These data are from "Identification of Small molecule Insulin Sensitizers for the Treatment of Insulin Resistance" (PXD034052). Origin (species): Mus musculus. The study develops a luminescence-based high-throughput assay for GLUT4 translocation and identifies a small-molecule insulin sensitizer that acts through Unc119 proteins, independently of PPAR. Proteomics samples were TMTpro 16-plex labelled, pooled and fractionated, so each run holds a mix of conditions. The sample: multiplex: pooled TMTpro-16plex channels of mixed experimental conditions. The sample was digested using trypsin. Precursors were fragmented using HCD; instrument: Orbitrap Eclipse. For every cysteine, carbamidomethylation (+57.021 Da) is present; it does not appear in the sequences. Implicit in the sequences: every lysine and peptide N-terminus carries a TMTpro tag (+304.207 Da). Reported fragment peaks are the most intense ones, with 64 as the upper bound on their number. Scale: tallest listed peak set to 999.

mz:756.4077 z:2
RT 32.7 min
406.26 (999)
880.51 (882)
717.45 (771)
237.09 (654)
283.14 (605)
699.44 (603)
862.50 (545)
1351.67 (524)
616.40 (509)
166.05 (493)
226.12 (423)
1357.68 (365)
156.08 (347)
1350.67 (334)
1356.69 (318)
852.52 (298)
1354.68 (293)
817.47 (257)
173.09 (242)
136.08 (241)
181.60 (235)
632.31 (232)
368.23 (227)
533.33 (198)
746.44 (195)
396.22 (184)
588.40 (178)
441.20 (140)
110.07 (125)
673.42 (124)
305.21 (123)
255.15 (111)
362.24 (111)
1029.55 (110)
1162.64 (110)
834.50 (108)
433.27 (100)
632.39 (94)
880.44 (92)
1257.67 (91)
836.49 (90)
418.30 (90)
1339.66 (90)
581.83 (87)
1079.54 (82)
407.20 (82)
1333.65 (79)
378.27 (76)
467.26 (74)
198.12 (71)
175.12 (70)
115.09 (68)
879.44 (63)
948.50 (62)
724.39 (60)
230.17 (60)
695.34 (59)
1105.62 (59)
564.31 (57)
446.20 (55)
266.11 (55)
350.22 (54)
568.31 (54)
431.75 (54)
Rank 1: LDVNAPDIDVH, probability 85%; something unlisted, probability 15%
Chemical formula: C60[13C]7H107N15[15N]2O22
Theoretical neutral mass: 1510.7952 Da
Error: +3.7 ppm
Cleavages seen: 8 of 10
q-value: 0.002
Source protein: AHNAK nucleoprotein (Ahnak, E9Q616)
Termini: one end was not made by the enzyme
Ions assigned: 156.08 y1, 817.47 b5, 533.33 b2, 746.44 b4, 110.07 immonium H, 305.21 intact tag, 255.15 y2, 1029.55 b7, 632.39 b3, 1257.67 b9, 418.30 b1, 695.34 y6